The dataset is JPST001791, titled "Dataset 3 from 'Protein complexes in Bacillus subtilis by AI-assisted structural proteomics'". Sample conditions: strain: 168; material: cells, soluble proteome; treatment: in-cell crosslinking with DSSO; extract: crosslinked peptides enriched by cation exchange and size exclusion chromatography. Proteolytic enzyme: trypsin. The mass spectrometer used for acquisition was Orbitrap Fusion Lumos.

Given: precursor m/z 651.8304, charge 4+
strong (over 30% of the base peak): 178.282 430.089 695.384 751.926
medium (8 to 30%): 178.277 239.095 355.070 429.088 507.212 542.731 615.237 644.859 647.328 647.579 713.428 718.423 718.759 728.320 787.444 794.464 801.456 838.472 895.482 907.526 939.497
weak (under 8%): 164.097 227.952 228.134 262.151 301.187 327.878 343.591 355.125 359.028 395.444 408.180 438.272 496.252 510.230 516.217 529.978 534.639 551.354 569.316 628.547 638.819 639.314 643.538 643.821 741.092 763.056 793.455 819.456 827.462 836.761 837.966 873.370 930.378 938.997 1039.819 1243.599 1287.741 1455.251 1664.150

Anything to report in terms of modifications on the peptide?
Modifications to report: none.

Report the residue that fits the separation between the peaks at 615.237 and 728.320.
The gap is 113.083, which matches leucine or isoleucine (L/I), residue mass 113.084.

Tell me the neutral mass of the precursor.
The value is 2603.292 Da, the product of (m/z − 1.00728) and 4.

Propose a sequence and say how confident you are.
  NQEENISDTALTNELIHLLGHSR 0.99

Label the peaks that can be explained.
262.151  y2+
355.125  b3-NH3+
569.316  y5+
615.237  b5+
644.859  y11++
647.328  p-H2O++++
647.579  p-NH3++++
695.384  y12++
728.320  b6+
751.926  y13++
787.444  y14++
819.456  y7+
837.966  y15++
838.472  y15++ isotope
895.482  y16++
930.378  b8+
938.997  y17++

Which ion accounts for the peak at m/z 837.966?
mz=837.966; ion=y15++; description=the last 15 residues (TALTNELIHLLGHSR), charge 2+

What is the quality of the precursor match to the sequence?
Taking 651.8308 as the calculated m/z, the error equals -0.6 ppm.